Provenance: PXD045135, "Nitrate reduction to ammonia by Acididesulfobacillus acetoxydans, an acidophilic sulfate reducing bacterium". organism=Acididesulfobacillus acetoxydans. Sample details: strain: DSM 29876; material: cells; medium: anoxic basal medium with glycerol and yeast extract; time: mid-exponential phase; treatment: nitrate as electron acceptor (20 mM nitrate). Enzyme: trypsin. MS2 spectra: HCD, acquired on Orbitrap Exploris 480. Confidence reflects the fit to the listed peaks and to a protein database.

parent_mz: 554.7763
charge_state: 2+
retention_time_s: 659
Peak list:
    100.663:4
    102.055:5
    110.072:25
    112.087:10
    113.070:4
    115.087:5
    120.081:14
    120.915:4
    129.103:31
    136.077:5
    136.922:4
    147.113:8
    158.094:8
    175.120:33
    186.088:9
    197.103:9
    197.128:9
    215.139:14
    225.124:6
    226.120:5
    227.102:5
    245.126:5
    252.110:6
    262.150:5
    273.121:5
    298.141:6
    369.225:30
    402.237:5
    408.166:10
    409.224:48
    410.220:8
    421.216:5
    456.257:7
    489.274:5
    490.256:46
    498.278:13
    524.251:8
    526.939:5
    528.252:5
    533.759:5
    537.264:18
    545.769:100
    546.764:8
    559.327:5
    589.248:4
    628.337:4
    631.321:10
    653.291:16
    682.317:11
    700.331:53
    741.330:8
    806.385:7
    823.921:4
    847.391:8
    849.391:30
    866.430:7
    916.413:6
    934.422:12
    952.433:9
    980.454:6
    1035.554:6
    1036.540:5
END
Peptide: ELGREDFSR
Assignment confidence: almost certain, 99%
Mods: none; Elemental formula: C46H73N15O17; Calculated mass: 1107.5309 Da; Mass error: +6.5 ppm; Protein match: Amidohydrolase family (DEACI_0287, A0A8S0Y4I6); Order not shown by the fragments: L2-R4
Annotated peaks: 175.120 = y1; 262.150 = y2; 409.224 = y3; 524.251 = y4; 653.291 = y5; 490.256 = y8++; 456.257 = b4; 700.331 = b6; 847.391 = b7; 934.422 = b8; 158.094 = y1-NH3; 245.126 = y2-NH3; 849.391 = y7-NH3; 225.124 = b2-H2O; 682.317 = b6-H2O; 916.413 = b8-H2O; 102.055 = a1; 215.139 = a2; 545.769 = p-H2O++; 112.087 = imm(R-NH3); 120.081 = imm(F)